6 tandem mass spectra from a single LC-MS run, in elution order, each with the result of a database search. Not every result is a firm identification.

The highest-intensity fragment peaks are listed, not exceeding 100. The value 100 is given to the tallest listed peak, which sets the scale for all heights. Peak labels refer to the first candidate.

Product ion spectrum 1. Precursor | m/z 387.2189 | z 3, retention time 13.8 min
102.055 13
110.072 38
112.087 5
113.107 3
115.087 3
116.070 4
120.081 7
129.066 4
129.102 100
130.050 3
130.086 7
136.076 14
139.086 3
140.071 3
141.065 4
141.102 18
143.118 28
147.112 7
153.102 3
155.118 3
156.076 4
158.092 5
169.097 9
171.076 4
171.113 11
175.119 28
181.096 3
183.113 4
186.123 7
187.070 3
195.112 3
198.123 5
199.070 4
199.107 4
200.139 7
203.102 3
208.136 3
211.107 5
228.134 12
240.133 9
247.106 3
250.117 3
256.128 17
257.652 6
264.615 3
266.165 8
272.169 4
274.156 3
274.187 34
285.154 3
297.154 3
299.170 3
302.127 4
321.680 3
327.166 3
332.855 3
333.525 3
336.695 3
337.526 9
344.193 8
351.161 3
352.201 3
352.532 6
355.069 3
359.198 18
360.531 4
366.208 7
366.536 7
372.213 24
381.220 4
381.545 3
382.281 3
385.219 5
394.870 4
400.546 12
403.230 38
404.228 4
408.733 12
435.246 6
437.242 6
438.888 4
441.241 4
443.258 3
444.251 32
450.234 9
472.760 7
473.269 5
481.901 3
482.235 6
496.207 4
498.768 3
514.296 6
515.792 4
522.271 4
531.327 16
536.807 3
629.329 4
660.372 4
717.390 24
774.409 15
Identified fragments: 102.055 Imm-E; 112.087 Imm-R-NH3; 158.092 y1-NH3; 175.119 y1; 228.134 int(AVG); 256.128 b2-NH3; 257.652 y4-NH3^2+; 266.165 y4^2+; 274.187 y2; 321.680 y5-H2O^2+; 327.166 b3-NH3; 344.193 b3; 359.198 y6^2+; 381.220 precursor-H2O^3+; 381.545 precursor-NH3^3+; 385.219 y3-H2O; 403.230 y3; 408.733 y7^2+; 435.246 y8-H2O^2+; 443.258 b4; 444.251 y8^2+; 514.296 y4-NH3; 531.327 y4; 536.807 y9^2+; 629.329 b6; 660.372 y5; 717.390 y6
Hits: {"SK(+57.02)AVGEKEVR": "toss-up, 50%", "(+57.02)-SKAVGEKEVR": "long shot, 20%"}
The doubt is over which residue is modified.

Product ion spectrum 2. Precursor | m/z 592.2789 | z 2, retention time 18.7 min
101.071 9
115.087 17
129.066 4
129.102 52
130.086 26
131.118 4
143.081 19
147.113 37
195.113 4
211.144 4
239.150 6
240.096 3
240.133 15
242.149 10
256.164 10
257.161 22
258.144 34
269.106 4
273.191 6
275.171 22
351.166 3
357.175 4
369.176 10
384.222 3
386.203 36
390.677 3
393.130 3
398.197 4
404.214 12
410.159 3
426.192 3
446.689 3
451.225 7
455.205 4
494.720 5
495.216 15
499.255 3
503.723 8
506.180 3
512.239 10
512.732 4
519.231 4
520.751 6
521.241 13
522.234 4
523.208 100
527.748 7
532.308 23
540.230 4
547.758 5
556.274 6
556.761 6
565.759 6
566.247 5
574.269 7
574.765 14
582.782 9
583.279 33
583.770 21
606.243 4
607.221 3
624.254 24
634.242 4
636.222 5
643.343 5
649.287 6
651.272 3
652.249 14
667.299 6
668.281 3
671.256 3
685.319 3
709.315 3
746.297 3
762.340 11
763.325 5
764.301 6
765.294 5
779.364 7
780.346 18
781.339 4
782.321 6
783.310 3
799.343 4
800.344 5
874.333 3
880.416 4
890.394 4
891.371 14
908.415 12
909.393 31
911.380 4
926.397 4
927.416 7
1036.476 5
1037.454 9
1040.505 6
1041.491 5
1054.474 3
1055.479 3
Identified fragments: 101.071 Imm-Q; 115.087 a2; 129.102 y1-H2O; 130.086 y1-NH3; 143.081 b2; 147.113 y1; 242.149 int(LQ); 256.164 b3; 257.161 y2-H2O; 258.144 y2-NH3; 275.171 y2; 357.175 int(LQD); 384.222 b4; 386.203 y3-H2O; 390.677 b7^2+; 404.214 y3; 446.689 b8-NH3^2+; 455.205 b8^2+; 499.255 b5; 512.239 y8-H2O^2+; 512.732 y8-NH3^2+; 519.231 b9^2+; 521.241 y8^2+; 532.308 y4; 547.758 y9-H2O^2+; 556.761 y9^2+; 583.279 precursor-H2O^2+; 583.770 precursor-NH3^2+; 624.254 a6; 634.242 b6-H2O; 652.249 b6; 667.299 y5-H2O; 668.281 y5-NH3; 685.319 y5; 762.340 b7-H2O; 763.325 b7-NH3; 780.346 b7; 782.321 y6-H2O; 783.310 y6-NH3; 800.344 y6; 891.371 b8-H2O; 909.393 b8; 911.380 y7-NH3; 1037.454 b9; 1041.491 y8
Hits: {"AALQDEKEQK with an aluminium ion in place of three protons (+23.958 Da) (unlocalised)": "very likely, 90%"}

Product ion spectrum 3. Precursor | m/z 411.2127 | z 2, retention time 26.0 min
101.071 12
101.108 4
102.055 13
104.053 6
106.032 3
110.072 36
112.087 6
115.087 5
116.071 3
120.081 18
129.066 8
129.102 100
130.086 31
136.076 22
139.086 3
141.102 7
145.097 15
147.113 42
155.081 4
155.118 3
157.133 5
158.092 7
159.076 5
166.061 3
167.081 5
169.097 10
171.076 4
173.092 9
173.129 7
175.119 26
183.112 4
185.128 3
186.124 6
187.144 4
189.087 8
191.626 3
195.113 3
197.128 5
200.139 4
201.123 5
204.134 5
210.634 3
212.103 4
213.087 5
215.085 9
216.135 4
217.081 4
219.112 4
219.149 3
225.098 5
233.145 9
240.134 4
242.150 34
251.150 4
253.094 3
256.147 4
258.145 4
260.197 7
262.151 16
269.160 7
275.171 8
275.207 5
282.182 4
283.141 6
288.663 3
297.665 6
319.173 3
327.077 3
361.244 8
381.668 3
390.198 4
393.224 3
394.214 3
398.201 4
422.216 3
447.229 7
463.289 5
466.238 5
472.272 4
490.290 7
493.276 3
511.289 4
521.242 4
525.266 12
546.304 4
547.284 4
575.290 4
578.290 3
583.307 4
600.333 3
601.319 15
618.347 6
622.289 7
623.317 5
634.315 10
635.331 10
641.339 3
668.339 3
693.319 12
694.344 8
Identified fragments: 101.108 a1; 104.053 Imm-M; 129.102 y1-H2O; 130.086 y1-NH3; 147.113 y1; 183.112 b2-NH3; 186.124 y2-H2O; 200.139 b2; 204.134 y2; 258.145 y3-NH3; 275.171 y3; 390.198 y4; 521.242 y5; 622.289 y6; 693.319 y7
Hits: {"KATMDAGK": "near certain, 99%"}
Explained intensity: 29%; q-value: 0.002; Residues the ladder does not order: none

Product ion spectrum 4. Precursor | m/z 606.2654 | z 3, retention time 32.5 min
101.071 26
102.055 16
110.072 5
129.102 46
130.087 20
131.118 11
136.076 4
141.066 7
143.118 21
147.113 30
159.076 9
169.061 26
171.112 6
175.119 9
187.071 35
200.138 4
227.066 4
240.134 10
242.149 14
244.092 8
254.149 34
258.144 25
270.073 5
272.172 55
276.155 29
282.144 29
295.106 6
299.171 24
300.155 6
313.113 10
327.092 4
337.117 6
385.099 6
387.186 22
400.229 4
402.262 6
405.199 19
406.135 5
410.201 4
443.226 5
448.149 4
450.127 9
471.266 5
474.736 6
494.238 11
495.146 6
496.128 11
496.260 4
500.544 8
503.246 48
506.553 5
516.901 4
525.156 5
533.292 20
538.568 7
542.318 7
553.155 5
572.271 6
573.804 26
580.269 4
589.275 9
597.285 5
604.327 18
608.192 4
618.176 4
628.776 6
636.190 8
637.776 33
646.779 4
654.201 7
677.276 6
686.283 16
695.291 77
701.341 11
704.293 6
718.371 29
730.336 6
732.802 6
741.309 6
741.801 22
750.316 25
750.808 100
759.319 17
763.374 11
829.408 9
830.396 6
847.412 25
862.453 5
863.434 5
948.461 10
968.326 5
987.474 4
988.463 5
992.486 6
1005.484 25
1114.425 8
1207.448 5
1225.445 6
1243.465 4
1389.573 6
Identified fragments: 101.071 Imm-Q; 102.055 a1; 129.102 y1-H2O; 130.087 y1-NH3; 143.118 int(GL-CO); 147.113 y1; 159.076 a2; 169.061 b2-H2O; 171.112 int(GL); 187.071 b2; 200.138 int(AK); 242.149 int(LQ); 244.092 int(QD); 258.144 y2-H2O; 270.073 int(DN(-17.03)G); 276.155 y2; 282.144 b3-H2O; 299.171 int(GLQ); 300.155 b3; 327.092 int(N(-17.03)GDG); 385.099 int(DN(-17.03)GD); 387.186 y3-H2O; 405.199 y3; 410.201 b4-H2O; 443.226 int(ENAK); 474.736 y8^2+; 494.238 y9-H2O^2+; 503.246 y9^2+; 506.553 y14^3+; 533.292 y4; 580.269 y11-H2O^2+; 589.275 y11^2+; 604.327 y5; 628.776 y12-H2O^2+; 637.776 y12^2+; 686.283 y13-H2O^2+; 695.291 y13^2+; 701.341 y6-NH3; 718.371 y6; 750.316 y14-H2O^2+; 750.808 y14-NH3^2+; 759.319 y14^2+; 829.408 y7-H2O; 830.396 y7-NH3; 847.412 y7; 948.461 y8; 987.474 y9-H2O; 988.463 y9-NH3; 1005.484 y9; 1389.573 y13
Hits: {"EGLQDN(-17.03)GDGTENAKEEK": "likely, 75%"}

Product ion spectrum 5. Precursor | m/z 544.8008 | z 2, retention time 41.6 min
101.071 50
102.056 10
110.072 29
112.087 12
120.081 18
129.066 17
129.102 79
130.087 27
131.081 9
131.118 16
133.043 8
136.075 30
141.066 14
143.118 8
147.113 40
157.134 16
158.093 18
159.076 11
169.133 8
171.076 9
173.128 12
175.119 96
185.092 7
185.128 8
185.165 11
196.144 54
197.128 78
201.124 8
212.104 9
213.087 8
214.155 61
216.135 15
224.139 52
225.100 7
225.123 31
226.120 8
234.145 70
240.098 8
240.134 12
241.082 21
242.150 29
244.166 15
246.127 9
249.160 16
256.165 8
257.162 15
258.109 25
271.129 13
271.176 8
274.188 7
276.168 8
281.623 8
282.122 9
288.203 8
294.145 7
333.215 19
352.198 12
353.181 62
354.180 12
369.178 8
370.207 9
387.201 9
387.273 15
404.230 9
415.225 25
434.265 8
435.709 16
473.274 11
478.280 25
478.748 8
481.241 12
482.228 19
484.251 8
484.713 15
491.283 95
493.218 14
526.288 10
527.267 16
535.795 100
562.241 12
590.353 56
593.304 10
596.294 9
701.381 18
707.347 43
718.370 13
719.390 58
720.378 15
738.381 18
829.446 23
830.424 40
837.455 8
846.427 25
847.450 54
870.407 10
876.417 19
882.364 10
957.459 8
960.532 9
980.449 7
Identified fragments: 101.071 a1; 129.102 y1-H2O; 130.087 y1-NH3; 131.081 int(GT-CO); 141.066 int(GT-H2O); 147.113 y1; 159.076 int(GT); 173.128 int(TV-CO); 201.124 int(TV); 214.155 a2; 216.135 y2-H2O; 224.139 b2-H2O; 225.123 b2-NH3; 234.145 y2; 242.150 b2; 258.109 int(QQ(+0.98)); 333.215 y3; 352.198 b3-H2O; 353.181 b3-NH3; 370.207 b3; 415.225 y8-H2O^2+; 434.265 y4; 473.274 y5-H2O; 481.241 b4-H2O; 482.228 b4-NH3; 491.283 y5; 535.795 precursor-H2O^2+; 590.353 y6; 701.381 y7-H2O; 719.390 y7; 738.381 b7-H2O; 829.446 y8-H2O; 830.424 y8-NH3; 837.455 b8-H2O; 847.450 y8; 960.532 y9
Hits: {"QLQQ(+0.98)VGTVSK": "near certain, 99%"}
Explained intensity: 54%; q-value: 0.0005; Residues the ladder does not order: none

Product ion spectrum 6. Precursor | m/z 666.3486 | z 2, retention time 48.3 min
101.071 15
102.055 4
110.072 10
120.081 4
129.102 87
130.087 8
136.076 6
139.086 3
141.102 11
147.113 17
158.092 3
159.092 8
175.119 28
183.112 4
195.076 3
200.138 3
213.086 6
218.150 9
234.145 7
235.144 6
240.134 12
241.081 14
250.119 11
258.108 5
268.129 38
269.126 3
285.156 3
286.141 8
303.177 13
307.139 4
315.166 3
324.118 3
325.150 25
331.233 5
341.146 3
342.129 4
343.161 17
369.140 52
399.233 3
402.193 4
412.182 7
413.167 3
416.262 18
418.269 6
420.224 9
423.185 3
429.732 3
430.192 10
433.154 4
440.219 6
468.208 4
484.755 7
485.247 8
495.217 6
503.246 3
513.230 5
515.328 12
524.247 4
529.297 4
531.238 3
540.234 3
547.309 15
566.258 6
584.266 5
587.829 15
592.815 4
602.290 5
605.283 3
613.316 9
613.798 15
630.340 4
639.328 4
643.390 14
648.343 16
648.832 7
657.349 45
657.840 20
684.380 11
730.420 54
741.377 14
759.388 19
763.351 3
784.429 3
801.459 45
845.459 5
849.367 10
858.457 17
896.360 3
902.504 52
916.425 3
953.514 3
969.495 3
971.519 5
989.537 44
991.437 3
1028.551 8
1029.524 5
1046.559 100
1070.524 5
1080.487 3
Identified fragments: 101.071 Imm-Q; 102.055 Imm-E; 158.092 y1-NH3; 175.119 y1; 268.129 b2-H2O; 286.141 b2; 303.177 y2; 315.166 a3; 325.150 b3-H2O; 343.161 b3; 399.233 y3-NH3; 412.182 b4-H2O; 413.167 b4-NH3; 416.262 y3; 430.192 b4; 503.246 a5; 513.230 b5-H2O; 515.328 y4; 531.238 b5; 584.266 b6-H2O; 587.829 y11^2+; 643.390 y5; 657.349 precursor-H2O^2+; 657.840 precursor-NH3^2+; 730.420 y6; 784.429 y7-NH3; 801.459 y7; 902.504 y8; 916.425 b9; 971.519 y9-H2O; 989.537 y9; 1028.551 y10-H2O; 1029.524 b10; 1046.559 y10
Hits: {"(+27.99)-EKGSTASQVLQR": "very likely, 85%"}
Explained intensity: 53%; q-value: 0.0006; Residues the ladder does not order: none

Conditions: The origin of the sample is Mus musculus. The sample: genotype: wild type; material: kidney; extract: integral membrane fraction (carbonate-extracted); time: adult. The proteins were cleaved with trypsin.